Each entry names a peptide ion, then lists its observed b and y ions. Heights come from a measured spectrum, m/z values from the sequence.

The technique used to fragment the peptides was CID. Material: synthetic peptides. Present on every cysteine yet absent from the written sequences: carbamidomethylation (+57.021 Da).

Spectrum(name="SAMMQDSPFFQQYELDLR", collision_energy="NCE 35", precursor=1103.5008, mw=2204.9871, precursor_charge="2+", data=[
    (403.23,15,"y3"),
    (421.16,3,"b4"),
    (516.31,14,"y4"),
    (549.22,4,"b5"),
    (606.31,1,"y9^2"),
    (645.36,22,"y5"),
    (664.24,10,"b6"),
    (751.27,15,"b7"),
    (808.42,33,"y6"),
    (829.40,1,"y13^2"),
    (848.33,1,"b8"),
    (936.48,35,"y7"),
    (995.40,9,"b9"),
    (1059.98,1,"y17^2"),
    (1064.54,43,"y8"),
    (1142.46,14,"b10"),
    (1211.61,31,"y9"),
    (1270.52,16,"b11"),
    (1358.67,6,"y10"),
    (1398.58,12,"b12"),
    (1455.73,100,"y11"),
    (1542.76,41,"y12"),
    (1561.65,9,"b13"),
    (1657.79,23,"y13"),
    (1690.69,8,"b14"),
    (1785.84,9,"y14"),
    (1803.77,8,"b15"),
    (1918.80,8,"b16")
])

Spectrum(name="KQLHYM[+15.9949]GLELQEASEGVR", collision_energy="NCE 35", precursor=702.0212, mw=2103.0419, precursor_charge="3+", data=[
    (254.16,1,"b4^2"),
    (257.16,1,"b2"),
    (274.15,2,"y5^2"),
    (274.19,2,"y2"),
    (331.21,18,"y3"),
    (335.69,1,"b5^2"),
    (370.24,3,"b3"),
    (374.19,1,"y7^2"),
    (409.20,5,"b6^2"),
    (438.21,7,"y8^2"),
    (460.25,14,"y4"),
    (494.26,30,"b8^2"),
    (494.76,30,"y9^2"),
    (507.30,13,"b4"),
    (547.28,42,"y5"),
    (558.78,60,"b9^2"),
    (559.28,60,"y10^2"),
    (615.32,85,"b10^2"),
    (615.82,85,"y11^2"),
    (618.32,57,"y6"),
    (644.33,4,"y12^2"),
    (670.37,18,"b5"),
    (679.35,100,"b11^2"),
    (717.85,4,"y13^2"),
    (743.87,71,"b12^2"),
    (747.36,77,"y7"),
    (779.39,53,"b13^2"),
    (799.38,9,"y14^2"),
    (817.40,3,"b6"),
    (822.91,17,"b14^2"),
    (867.91,6,"y15^2"),
    (874.42,1,"b7"),
    (875.42,47,"y8"),
    (887.43,26,"b15^2"),
    (915.94,9,"b16^2"),
    (924.45,8,"y16^2"),
    (965.47,27,"b17^2"),
    (987.51,7,"b8"),
    (988.48,32,"y17^2"),
    (988.51,32,"y9"),
    (1116.55,10,"b9"),
    (1117.55,17,"y10"),
    (1229.63,7,"b10"),
    (1230.63,5,"y11"),
    (1287.65,2,"y12"),
    (1357.69,1,"b11")
])

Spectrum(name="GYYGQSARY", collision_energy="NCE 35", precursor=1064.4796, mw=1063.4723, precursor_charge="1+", data=[
    (338.18,3,"y2"),
    (384.16,7,"b3"),
    (409.22,11,"y3"),
    (441.18,5,"b4"),
    (496.25,8,"y4"),
    (569.24,5,"b5"),
    (624.31,4,"y5"),
    (656.27,6,"b6"),
    (681.33,17,"y6"),
    (727.30,6,"b7"),
    (844.39,16,"y7"),
    (883.41,100,"b8"),
    (1007.46,4,"y8")
])

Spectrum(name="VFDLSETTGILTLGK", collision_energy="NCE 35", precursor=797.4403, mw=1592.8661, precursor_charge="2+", data=[
    (247.14,4,"b2"),
    (317.22,16,"y3"),
    (351.23,1,"y7^2"),
    (362.17,34,"b3"),
    (418.27,50,"y4"),
    (475.26,17,"b4"),
    (531.35,58,"y5"),
    (560.32,9,"y11^2"),
    (562.29,12,"b5"),
    (616.86,1,"y12^2"),
    (644.43,20,"y6"),
    (674.37,6,"y13^2"),
    (691.33,25,"b6"),
    (701.46,79,"y7"),
    (747.91,8,"y14^2"),
    (802.50,18,"y8"),
    (893.43,18,"b8"),
    (903.55,71,"y9"),
    (950.45,11,"b9"),
    (1032.59,59,"y10"),
    (1063.53,42,"b10"),
    (1119.63,100,"y11"),
    (1176.61,45,"b11"),
    (1232.71,20,"y12"),
    (1277.66,13,"b12"),
    (1347.74,36,"y13"),
    (1390.75,14,"b13"),
    (1447.77,5,"b14"),
    (1494.81,1,"y14")
])

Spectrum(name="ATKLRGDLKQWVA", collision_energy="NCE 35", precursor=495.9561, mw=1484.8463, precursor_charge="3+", data=[
    (173.09,6,"b2"),
    (189.12,5,"y2"),
    (207.64,1,"b4^2"),
    (285.69,3,"b5^2"),
    (301.19,1,"b3"),
    (314.20,2,"b6^2"),
    (316.18,1,"y5^2"),
    (371.71,39,"b7^2"),
    (372.72,2,"y6^2"),
    (375.20,4,"y3"),
    (414.27,9,"b4"),
    (428.26,12,"b8^2"),
    (430.24,3,"y7^2"),
    (503.26,1,"y4"),
    (536.80,6,"y9^2"),
    (556.33,25,"b10^2"),
    (570.37,8,"b5"),
    (593.34,58,"y10^2"),
    (627.39,7,"b6"),
    (631.36,6,"y5"),
    (649.37,64,"b11^2"),
    (657.39,57,"y11^2"),
    (698.91,100,"b12^2"),
    (707.91,19,"y12^2"),
    (742.42,4,"b7"),
    (744.44,13,"y6"),
    (855.50,7,"b8"),
    (859.47,1,"y7"),
    (916.49,1,"y8"),
    (983.60,1,"b9"),
    (1185.67,1,"y10")
])